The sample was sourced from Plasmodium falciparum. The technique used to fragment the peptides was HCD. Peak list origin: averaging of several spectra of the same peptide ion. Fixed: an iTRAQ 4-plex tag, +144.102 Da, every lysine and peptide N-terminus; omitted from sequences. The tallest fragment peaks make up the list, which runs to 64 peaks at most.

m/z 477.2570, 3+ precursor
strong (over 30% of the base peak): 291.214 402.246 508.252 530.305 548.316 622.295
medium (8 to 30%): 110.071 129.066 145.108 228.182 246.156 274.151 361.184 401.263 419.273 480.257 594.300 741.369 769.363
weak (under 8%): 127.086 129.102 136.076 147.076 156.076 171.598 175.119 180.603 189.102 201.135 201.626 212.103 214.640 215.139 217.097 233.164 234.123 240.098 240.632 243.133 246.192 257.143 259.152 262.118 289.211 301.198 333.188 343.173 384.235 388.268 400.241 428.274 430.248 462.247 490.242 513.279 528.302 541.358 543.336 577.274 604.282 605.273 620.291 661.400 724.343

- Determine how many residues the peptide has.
  Its length is 9 residues.

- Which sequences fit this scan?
  ESFNFIEQK
Reliability: 0.99
Other contenders: none

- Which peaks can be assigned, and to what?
  b4 at 622.30, y1 at 291.21, y2-NH3 at 402.25, y3-H2O at 530.31, b3 at 508.25, y3 at 548.32, b1 at 274.15, cleaved tag at 145.11, b2 at 361.18, a3 at 480.26, y2 at 419.27, a4 at 594.30, b5 at 769.36, y2-H2O at 401.26, a1 at 246.16, a5 at 741.37, b3-H2O at 490.24, y4 at 661.40, b2-H2O at 343.17, int IE-CO at 215.14, b4-H2O at 604.28, a2 at 333.19, int FN at 262.12, y2-NH3^2 at 201.63, int FN-CO at 234.12, int IE at 243.13, b4-NH3 at 605.27

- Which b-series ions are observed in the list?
  b1, b2, b3, b4 and b5.

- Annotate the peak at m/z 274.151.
  Ion: b1. m/z: 274.151. Corresponds to the first residue (E), charge 1+.

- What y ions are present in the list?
  y1, y2, y3 and y4.